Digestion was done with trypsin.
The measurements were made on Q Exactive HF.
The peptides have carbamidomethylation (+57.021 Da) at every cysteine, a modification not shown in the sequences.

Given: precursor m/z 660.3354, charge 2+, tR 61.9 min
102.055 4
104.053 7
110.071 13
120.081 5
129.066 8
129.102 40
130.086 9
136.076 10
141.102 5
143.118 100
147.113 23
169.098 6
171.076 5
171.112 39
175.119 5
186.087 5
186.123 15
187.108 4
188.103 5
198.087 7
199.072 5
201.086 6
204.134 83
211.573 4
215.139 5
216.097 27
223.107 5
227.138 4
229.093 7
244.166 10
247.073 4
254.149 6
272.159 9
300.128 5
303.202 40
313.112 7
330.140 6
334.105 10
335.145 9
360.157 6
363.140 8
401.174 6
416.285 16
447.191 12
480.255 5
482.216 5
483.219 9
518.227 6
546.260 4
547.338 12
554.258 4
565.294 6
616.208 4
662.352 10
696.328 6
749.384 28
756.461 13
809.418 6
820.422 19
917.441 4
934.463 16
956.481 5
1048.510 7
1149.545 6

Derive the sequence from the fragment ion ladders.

Precursor record: m/z 660.3354 | charge 2+ | neutral mass 1318.656 Da.

y series, read from the C-terminus, beginning at water plus a proton (19.018):
y1 147.113: +128.095 = K
y2 204.134: +57.021 = G
y3 303.202: +99.068 = V
y4 416.285: +113.083 = L/I
y6 662.352: +246.067 = tentatively D + M, order unknown
y7 749.384: +87.032 = S
y8 820.422: +71.038 = A
y9 934.463: +114.041 = N
y10 1048.510: +114.047 = N
y11 1149.545: +101.035 = T
Subtract the last y ion from the whole peptide (MH+): 170.12 = tentatively A + V, or G + L/I, order unknown

In the b series, reading runs from the N-terminus and begins at a proton (1.007):
b2 171.112: +170.105 = tentatively A + V, or G + L/I, order unknown
b3 272.159: +101.047 = T

Combined: [170.105]TNNAS[246.067]LVGK. These steps give only the mass of each gap. Each L may be isoleucine.

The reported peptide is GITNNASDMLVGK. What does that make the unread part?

- GI: calculated 170.106, observed 170.105
- DM: calculated 246.067, observed 246.067
The peptide's calculated mass is 1318.655 Da.

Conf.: 0.99
Fragment ions: 147.113 = y1, 204.134 = y2, 303.202 = y3, 416.285 = y4, 662.352 = y6, 749.384 = y7, 820.422 = y8, 934.463 = y9, 1048.510 = y10, 1149.545 = y11, 171.112 = b2, 272.159 = b3, 129.102 = y1-H2O, 130.086 = y1-NH3, 186.123 = y2-H2O, 187.108 = y2-NH3, 917.441 = y9-NH3, 254.149 = b3-H2O, 483.219 = b5-NH3, 554.258 = b6-NH3, 143.118 = a2, 244.166 = a3, 186.087 = int(NA), 188.103 = int(TN-CO), 198.087 = int(TN-H2O), 215.139 = int(IT), 216.097 = int(TN), 229.093 = int(NN), 247.073 = int(DM), 300.128 = int(NNA), 330.140 = int(TNN), 334.105 = int(SDM), 360.157 = int(DML), 401.174 = int(TNNA), 447.191 = int(SDML), 104.053 = imm(M)